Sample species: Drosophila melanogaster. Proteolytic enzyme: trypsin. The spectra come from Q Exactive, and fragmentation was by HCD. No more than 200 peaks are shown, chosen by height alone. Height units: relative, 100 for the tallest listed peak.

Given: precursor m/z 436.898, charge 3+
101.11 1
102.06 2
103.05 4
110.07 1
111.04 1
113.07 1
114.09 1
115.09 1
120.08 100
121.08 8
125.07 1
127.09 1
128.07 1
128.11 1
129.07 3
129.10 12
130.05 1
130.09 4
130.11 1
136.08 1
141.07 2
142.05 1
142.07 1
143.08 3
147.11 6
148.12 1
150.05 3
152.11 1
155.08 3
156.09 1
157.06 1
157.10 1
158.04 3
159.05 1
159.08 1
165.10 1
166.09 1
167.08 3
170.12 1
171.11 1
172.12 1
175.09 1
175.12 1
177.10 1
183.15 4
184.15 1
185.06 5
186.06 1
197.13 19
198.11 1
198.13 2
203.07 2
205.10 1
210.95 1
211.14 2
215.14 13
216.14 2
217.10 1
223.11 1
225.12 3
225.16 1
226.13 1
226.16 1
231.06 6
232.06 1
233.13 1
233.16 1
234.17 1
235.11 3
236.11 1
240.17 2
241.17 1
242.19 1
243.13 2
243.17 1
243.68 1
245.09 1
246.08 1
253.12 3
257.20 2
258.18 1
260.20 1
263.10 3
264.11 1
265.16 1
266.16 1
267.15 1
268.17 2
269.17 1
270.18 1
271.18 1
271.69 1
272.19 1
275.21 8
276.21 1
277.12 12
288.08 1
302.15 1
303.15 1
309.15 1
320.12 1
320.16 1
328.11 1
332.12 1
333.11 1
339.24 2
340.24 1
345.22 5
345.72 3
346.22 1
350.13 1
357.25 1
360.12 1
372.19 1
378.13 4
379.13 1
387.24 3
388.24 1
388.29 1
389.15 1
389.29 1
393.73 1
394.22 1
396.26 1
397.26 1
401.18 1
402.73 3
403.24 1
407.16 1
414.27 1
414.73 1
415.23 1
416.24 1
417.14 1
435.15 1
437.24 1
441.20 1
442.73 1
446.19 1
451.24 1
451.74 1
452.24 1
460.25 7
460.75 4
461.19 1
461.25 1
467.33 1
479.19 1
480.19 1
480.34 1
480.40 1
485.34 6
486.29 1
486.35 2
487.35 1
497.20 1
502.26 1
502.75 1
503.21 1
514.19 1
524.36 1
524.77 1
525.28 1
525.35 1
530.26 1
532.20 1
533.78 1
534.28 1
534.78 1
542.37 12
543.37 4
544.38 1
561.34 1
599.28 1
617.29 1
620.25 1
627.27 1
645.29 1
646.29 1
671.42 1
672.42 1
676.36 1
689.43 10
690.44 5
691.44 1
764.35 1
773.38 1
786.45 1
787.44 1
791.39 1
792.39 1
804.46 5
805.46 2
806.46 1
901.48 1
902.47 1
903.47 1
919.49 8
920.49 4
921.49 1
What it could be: {"ELFN[Deamidated]DFGPIKK": 0.99}
PTMs: deamidation on N4
Calculated mass: 1307.6762 Da
Explained intensity: 74%
Bond coverage: 9 of 10
Source protein: LD24793p (Ref1, Q9V3E7)
Residues: 127-137
Species: Drosophila melanogaster
Measured neutral mass: 1307.672 Da
Residues whose order the peaks leave open: E1-L2
Fragment annotation:
F immonium: 120.08
a2: 215.14
y1-H2O: 129.10
y5: 542.37
y6: 689.43
y8: 919.49
F immonium isotope: 121.08
y2: 275.21
y8 2+: 460.25
y4: 485.34
int. N[Deamidated]D: 231.06
y1: 147.11
y6 2+: 345.22
y7: 804.46
y6 isotope: 690.44
int. PI-CO: 183.15
int. FN[Deamidated]D: 378.13
y8 isotope: 920.49
y1-NH3: 130.09
y8 2+ isotope: 460.75
y5 isotope: 543.37
int. FN[Deamidated]: 263.10
int. FN[Deamidated]-CO: 235.11
y7 2+: 402.73
int. GP: 155.08
b2-H2O: 225.12
y6 2+ isotope: 345.72
a1: 102.06
int. N[Deamidated]D-CO: 203.07
int. PIK: 339.24
int. GPI: 268.17
y7 isotope: 805.46
y2-H2O: 257.20
b2: 243.13
int. PI: 211.14
a2 isotope: 216.14
y4 isotope: 486.35
int. GPIK: 396.26
y9 2+: 533.78
y4 2+: 243.17
y8-NH3 2+: 451.74
y8 2+ 2nd isotope: 461.25
y7 2+ isotope: 403.24
y8 2nd isotope: 921.49
int. FG: 205.10
int. FGPI: 415.23
y8-H2O 2+: 451.24
int. IK: 242.19
int. GP-CO: 127.09
int. FGP: 302.15
y3: 388.29
int. N[Deamidated]DFG: 435.15
y2 isotope: 276.21
y6 2nd isotope: 691.44
y8-NH3: 902.47
int. FN[Deamidated]D isotope: 379.13
y8-H2O: 901.48
y5 2+: 271.69
y9 2+ isotope: 534.28
int. FG-CO: 177.10
y1-H2O isotope: 130.11
int. PIK isotope: 340.24
y8-NH3 2+ isotope: 452.24
int. FN[Deamidated] isotope: 264.11
y5 2nd isotope: 544.38
y4 2+ isotope: 243.68
y2-NH3: 258.18
y7 2nd isotope: 806.46
int. N[Deamidated]D isotope: 232.06
y9-H2O 2+: 524.77
int. DFG: 320.12
y8-NH3 isotope: 903.47
int. PI-CO isotope: 184.15
y7-H2O 2+: 393.73
K immonium: 101.11
int. FGPI isotope: 416.24
y6 2+ 2nd isotope: 346.22
y7-H2O: 786.45
y5 2+ isotope: 272.19
int. FGP isotope: 303.15
y7-NH3: 787.44
y1 isotope: 148.12
y7-NH3 2+: 394.22
y4-H2O: 467.33
int. GPIK isotope: 397.26
b3-H2O: 372.19
int. FN[Deamidated]-CO isotope: 236.11
y4 2nd isotope: 487.35
int. GPI isotope: 269.17
y9 2+ 2nd isotope: 534.78
y9-H2O 2+ isotope: 525.28
b2-H2O isotope: 226.13
int. GP isotope: 156.09
b5: 620.25
y3 isotope: 389.29